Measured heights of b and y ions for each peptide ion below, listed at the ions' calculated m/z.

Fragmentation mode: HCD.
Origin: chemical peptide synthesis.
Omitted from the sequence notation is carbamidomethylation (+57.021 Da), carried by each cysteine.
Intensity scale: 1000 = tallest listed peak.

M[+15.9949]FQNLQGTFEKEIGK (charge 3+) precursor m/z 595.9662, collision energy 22
295.111:250(b2) 423.170:125(b3) 504.772:250(y9^2+) 568.801:250(y10^2+) 625.343:250(y11^2+)
682.364:750(y12^2+) 746.394:1000(y13^2+) 819.928:375(y14^2+)

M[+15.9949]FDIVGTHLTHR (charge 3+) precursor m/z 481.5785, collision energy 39
175.119:660(y1) 263.658:10(y4^2+) 295.111:130(b2) 312.178:220(y2) 332.188:530(y5^2+)
382.712:120(y6^2+) 410.138:130(b3) 411.222:360(y7^2+) 413.226:930(y3) 459.213:80(b8^2+)
460.757:310(y8^2+) 517.299:70(y9^2+) 523.222:20(b4) 526.310:1000(y4) 574.812:60(y10^2+)
648.346:20(y11^2+) 663.369:360(y5) 764.416:120(y6) 780.360:20(b7) 821.438:730(y7)
920.506:260(y8) 1033.590:20(y9)

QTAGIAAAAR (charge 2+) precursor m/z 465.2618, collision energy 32
175.119:600(y1) 230.114:90(b2) 246.156:80(y2) 286.679:10(y6^2+) 301.151:20(b3)
317.193:80(y3) 358.172:20(b4) 388.230:260(y4) 459.267:1000(y5) 572.352:110(y6)
629.373:420(y7) 684.367:210(b8) 700.410:580(y8) 755.405:200(b9) 801.458:110(y9)

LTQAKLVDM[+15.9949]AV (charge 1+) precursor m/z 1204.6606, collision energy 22
343.198:50(b3) 414.235:100(b4) 542.330:170(b5) 655.414:490(b6) 663.338:50(y6)
754.482:810(b7) 791.433:100(y7) 862.470:120(y8) 869.509:1000(b8) 990.529:60(y9)
1016.544:310(b9) 1087.582:650(b10)

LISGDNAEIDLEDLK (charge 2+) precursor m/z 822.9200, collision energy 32
147.113:190(y1) 227.175:650(b2) 260.197:350(y2) 314.207:130(b3) 371.229:20(b4)
375.224:300(y3) 486.256:120(b5) 504.266:250(y4) 617.350:490(y5) 671.336:50(b7)
709.836:20(y13^2+) 732.377:640(y6) 766.378:80(y14^2+) 800.378:50(b8) 845.461:570(y7)
913.463:20(b9) 974.504:560(y8) 1028.490:30(b10) 1045.541:350(y9) 1159.584:260(y10)
1274.611:160(y11) 1331.633:330(y12) 1418.665:1000(y13) 1531.749:20(y14)

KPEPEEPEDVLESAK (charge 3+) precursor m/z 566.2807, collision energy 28
147.113:40(y1) 218.150:20(y2) 226.155:90(b2) 274.158:30(y5^2+) 305.182:120(y3)
323.692:20(y6^2+) 355.198:150(b3) 355.671:40(b6^2+) 381.206:10(y7^2+) 404.198:60(b7^2+)
434.225:200(y4) 452.250:30(b4) 468.719:30(b8^2+) 494.253:930(y9^2+) 526.233:80(b9^2+)
547.309:490(y5) 575.767:40(b10^2+) 581.293:290(b5) 632.309:10(b11^2+) 646.377:180(y6)
671.822:30(y12^2+) 710.336:1000(b6) 761.404:530(y7) 890.447:150(y8) 936.431:50(b8)
987.499:180(y9) 1051.458:140(b9) 1150.526:40(b10)

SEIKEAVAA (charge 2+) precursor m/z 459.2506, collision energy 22
161.092:660(y2) 217.082:270(b2) 260.160:20(y3) 329.674:10(b6^2+) 330.166:40(b3)
379.208:120(b7^2+) 414.727:210(b8^2+) 587.304:20(b5) 588.335:110(y6) 658.341:210(b6)
701.419:340(y7) 757.409:1000(b7) 828.446:340(b8)

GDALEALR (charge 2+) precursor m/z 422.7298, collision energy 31
173.056:150(b2) 175.119:170(y1) 244.093:240(b3) 288.203:60(y2) 301.187:20(y5^2+)
359.240:330(y3) 488.283:1000(y4) 601.367:410(y5) 672.404:270(y6)

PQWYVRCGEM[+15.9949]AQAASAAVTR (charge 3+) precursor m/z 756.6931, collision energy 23
226.119:571(b2) 604.341:143(y6) 675.378:428(y7) 697.803:143(b11^2+) 746.416:428(y8)
761.832:428(b12^2+) 797.350:428(b13^2+) 832.869:143(b14^2+) 847.409:143(y16^2+) 928.941:428(y17^2+)
1021.980:1000(y18^2+)

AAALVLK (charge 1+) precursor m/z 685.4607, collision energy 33
143.081:80(b2) 147.113:140(y1) 214.119:690(b3) 260.197:320(y2) 327.203:1000(b4)
359.265:250(y3) 426.271:580(b5) 472.349:90(y4) 539.355:50(b6) 543.386:80(y5)
614.424:10(y6)

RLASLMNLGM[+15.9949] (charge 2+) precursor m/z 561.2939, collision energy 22
166.053:530(y1) 223.075:960(y2) 270.192:30(b2) 336.159:270(y3) 341.230:80(b3)
393.718:50(b7^2+) 428.262:50(b4) 450.202:190(y4) 450.260:60(b8^2+) 478.771:100(b9^2+)
541.346:170(b5) 581.242:110(y5) 672.386:320(b6) 694.326:30(y6) 781.358:40(y7)
786.429:440(b7) 852.395:20(y8) 899.513:1000(b8) 956.535:610(b9)

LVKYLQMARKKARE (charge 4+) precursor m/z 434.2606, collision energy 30
213.160:60(b2) 330.527:10(y8^3+) 341.255:10(b3) 373.213:30(y9^3+) 375.199:20(y3)
394.248:10(y6^2+) 410.908:20(y10^3+) 429.767:130(y7^2+) 465.263:50(y11^3+) 495.287:500(y8^2+)
503.294:50(y4) 504.318:40(b4) 507.961:680(y12^3+) 540.984:320(y13^3+) 559.317:310(y9^2+)
615.859:330(y10^2+) 616.371:250(b10^2+) 631.389:20(y5) 697.390:1000(y11^2+) 761.438:80(y12^2+)

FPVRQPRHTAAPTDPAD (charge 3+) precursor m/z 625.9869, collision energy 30
134.045:10(y1) 205.082:10(y2) 302.135:190(y3) 417.162:10(y4) 595.831:20(b10^2+)
615.262:10(y6) 631.349:140(b11^2+) 730.399:60(b13^2+) 787.913:1000(b14^2+) 836.439:10(b15^2+)
871.958:20(b16^2+)

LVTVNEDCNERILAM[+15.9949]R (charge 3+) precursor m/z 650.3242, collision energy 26
213.160:160(b2) 314.207:60(b3) 589.792:30(y9^2+) 647.306:70(y10^2+) 711.827:70(y11^2+)
768.848:450(y12^2+) 818.383:180(y13^2+) 868.906:1000(y14^2+) 918.441:60(y15^2+)